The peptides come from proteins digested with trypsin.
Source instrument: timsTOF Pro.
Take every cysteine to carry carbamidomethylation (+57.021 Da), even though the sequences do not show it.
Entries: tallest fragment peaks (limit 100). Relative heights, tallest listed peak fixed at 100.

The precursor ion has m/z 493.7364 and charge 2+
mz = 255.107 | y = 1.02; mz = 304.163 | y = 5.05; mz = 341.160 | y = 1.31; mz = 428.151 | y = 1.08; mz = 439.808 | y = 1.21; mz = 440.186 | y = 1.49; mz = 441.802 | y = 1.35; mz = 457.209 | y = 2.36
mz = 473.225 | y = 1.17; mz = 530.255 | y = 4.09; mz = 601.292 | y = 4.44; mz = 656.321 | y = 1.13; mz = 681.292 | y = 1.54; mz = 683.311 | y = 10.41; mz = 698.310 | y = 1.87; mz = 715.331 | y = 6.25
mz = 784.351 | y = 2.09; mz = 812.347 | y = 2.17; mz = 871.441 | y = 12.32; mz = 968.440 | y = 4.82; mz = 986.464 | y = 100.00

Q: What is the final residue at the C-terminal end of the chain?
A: The residue is arginine (R).

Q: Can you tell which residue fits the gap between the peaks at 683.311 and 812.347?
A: gap=129.036; residue=glutamate (E); residue mass=129.043

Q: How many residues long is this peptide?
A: The peptide is 8 residues long.

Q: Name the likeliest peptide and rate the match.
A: DRNAPEER
Estimated probability: 99%

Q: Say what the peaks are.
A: y2 = 304.16 | y4 = 530.26 | y5 = 601.29 | y6 = 715.33 | y7 = 871.44 | b4 = 457.21 | b6 = 683.31 | b7 = 812.35 | y6-17 = 698.31 | b2-17 = 255.11 | b4-17 = 440.19 | a7 = 784.35 | p = 986.46

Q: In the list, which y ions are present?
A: y2, y4, y5, y6 and y7.

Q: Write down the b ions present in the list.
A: b4, b6 and b7.

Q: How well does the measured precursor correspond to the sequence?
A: We calculate m/z 493.7361, so the error is +0.5 ppm.